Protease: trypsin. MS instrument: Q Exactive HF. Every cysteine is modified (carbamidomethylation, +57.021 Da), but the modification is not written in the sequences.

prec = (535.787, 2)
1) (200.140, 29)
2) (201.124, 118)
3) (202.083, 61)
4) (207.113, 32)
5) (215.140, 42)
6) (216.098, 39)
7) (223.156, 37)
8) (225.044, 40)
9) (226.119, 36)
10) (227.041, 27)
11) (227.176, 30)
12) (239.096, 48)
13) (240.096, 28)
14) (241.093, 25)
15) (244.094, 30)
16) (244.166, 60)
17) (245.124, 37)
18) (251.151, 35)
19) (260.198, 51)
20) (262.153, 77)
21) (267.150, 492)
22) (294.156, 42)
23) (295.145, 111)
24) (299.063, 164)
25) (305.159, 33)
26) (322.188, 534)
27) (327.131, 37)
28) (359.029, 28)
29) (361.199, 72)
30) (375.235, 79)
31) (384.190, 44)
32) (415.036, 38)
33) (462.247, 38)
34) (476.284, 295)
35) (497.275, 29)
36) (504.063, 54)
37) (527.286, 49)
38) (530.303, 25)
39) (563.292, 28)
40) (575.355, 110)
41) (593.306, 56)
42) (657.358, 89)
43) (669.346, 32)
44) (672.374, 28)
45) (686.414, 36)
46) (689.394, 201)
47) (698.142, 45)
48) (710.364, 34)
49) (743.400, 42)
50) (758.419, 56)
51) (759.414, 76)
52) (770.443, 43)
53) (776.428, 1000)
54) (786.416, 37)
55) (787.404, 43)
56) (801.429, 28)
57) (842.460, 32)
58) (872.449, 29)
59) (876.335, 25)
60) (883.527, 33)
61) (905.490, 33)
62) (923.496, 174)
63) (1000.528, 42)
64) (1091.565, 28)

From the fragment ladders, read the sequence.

The precursor is at m/z 535.787, its charge is 2+, and its neutral mass is 1069.559 Da.

y fragments, read from the C-terminus, starting with one water and one proton (19.018):
y2 262.153: +243.135 = a gap that could be D + K, or R + S
y3 375.235: +113.082 = L/I
y4 476.284: +101.049 = T
y5 575.355: +99.071 = V
y6 689.394: +114.039 = N
y7 776.428: +87.034 = S
y8 923.496: +147.068 = F
What is left from the last y ion to MH+: 147.07 = F

Together the steps give FFSNVTL[243.135], with each open stretch written as its mass. Mass does not tell L from I, so L stands for either.

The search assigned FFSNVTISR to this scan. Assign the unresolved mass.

243.135: SR, 243.133 by calculation
Peptide mass: 1069.556 Da (calculated).

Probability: 99%
Ion assignments: 262.153 y2 | 375.235 y3 | 476.284 y4 | 575.355 y5 | 689.394 y6 | 776.428 y7 | 923.496 y8 | 462.247 y8 2+ | 295.145 b2 | 245.124 y2-NH3 | 672.374 y6-NH3 | 758.419 y7-H2O | 905.490 y8-H2O | 267.150 a2 | 201.124 internal VT | 202.083 internal SN | 215.140 internal TI